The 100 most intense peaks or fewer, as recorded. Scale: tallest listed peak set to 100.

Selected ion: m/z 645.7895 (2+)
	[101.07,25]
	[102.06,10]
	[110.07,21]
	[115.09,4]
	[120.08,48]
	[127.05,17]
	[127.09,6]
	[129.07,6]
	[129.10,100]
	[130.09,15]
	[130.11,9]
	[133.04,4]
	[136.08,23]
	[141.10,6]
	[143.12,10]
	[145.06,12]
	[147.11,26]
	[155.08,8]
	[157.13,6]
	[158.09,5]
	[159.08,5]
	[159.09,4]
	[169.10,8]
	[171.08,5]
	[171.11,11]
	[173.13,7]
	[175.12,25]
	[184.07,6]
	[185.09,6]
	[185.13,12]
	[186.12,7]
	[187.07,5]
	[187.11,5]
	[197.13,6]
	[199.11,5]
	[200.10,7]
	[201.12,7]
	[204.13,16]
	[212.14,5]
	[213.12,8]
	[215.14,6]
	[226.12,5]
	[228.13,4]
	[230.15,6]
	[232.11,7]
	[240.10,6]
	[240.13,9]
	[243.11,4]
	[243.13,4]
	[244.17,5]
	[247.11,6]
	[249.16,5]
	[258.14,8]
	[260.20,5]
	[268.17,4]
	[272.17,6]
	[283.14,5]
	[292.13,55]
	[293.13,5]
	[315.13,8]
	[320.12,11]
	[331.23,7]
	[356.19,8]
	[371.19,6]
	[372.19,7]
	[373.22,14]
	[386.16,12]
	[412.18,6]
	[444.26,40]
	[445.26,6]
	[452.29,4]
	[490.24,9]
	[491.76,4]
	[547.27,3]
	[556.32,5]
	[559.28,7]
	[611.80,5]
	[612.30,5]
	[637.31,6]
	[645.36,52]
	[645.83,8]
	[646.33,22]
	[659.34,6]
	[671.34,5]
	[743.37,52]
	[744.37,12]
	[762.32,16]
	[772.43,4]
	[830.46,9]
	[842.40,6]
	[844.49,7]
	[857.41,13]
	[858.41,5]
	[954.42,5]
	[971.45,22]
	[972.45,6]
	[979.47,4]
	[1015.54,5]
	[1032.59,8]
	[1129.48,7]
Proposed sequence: (+57.02)-DFNNPSDAPTR [low, 50%] or D(+57.02)FNNPSDAPTR [very low, 20%] or something else [very low, 30%]
Positional isomers that this scan does not fully resolve.
Observed mass: 1289.564 Da
Fragment matches under the best match:
y1 +R: 175.12
y3 +PT: 373.22
y4 +A: 444.26
y5 +D: 559.28
y7 +PS: 743.37
y7(2+): 372.19
y8 +N: 857.41
y9 +N: 971.45
b2 +(+57.02)-DF: 320.12
y1-NH3: 158.09
y3-NH3: 356.19
a1: 145.06
a2: 292.13
immonium F: 120.08
a2 iso1: 293.13
y4 iso1: 445.26
y7 iso1: 744.37
y8 iso1: 858.41

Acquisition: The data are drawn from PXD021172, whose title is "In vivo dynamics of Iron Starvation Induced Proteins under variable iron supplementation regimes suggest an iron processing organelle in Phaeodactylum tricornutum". The specimen is from Phaeodactylum tricornutum. The sample: material: cells. The peptides result from digestion with trypsin. The instrument was Q Exactive Plus.